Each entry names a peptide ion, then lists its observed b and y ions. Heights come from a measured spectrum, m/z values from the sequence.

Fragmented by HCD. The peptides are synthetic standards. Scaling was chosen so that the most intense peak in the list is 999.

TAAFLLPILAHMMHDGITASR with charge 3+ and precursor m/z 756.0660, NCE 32
173.092; 390 [b2]
175.119; 30 [y1]
244.129; 320 [b3]
262.151; 20 [y2]
391.198; 110 [b4]
428.717; 10 [y8²⁺]
434.236; 40 [y4]
504.282; 80 [b5]
559.758; 10 [y10²⁺]
604.341; 190 [y6]
617.366; 30 [b6]
628.287; 120 [y11²⁺]
663.806; 90 [y12²⁺]
719.368; 60 [y7]
720.348; 150 [y13²⁺]
776.890; 50 [y14²⁺]
825.416; 999 [y15²⁺]
856.427; 100 [y8]
881.958; 280 [y16²⁺]
938.500; 140 [y17²⁺]
967.505; 10 [b18²⁺]
1012.034; 80 [y18²⁺]
1047.553; 70 [y19²⁺]
1118.508; 120 [y10]
1255.567; 120 [y11]
1326.604; 80 [y12]
1439.688; 30 [y13]
1649.825; 30 [y15]

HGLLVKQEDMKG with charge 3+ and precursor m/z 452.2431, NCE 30
195.088; 379 [b2]
204.134; 379 [y2]
308.172; 493 [b3]
324.713; 13 [b6²⁺]
335.175; 506 [y3]
354.155; 51 [y6²⁺]
388.742; 152 [b7²⁺]
418.203; 114 [y7²⁺]
421.256; 999 [b4]
450.202; 139 [y4]
453.264; 177 [b8²⁺]
467.737; 38 [y8²⁺]
510.777; 734 [b9²⁺]
520.324; 999 [b5]
524.279; 25 [y9²⁺]
576.298; 126 [b10²⁺]
579.244; 215 [y5]
580.821; 25 [y10²⁺]
609.332; 139 [y11²⁺]
707.303; 228 [y6]
776.478; 13 [b7]
835.398; 139 [y7]
934.466; 25 [y8]

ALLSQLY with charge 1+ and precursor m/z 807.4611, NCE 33
182.081; 404 [y1]
185.128; 999 [b2]
295.165; 424 [y2]
298.213; 898 [b3]
385.245; 434 [b4]
423.224; 91 [y3]
510.256; 61 [y4]
513.303; 585 [b5]
626.387; 222 [b6]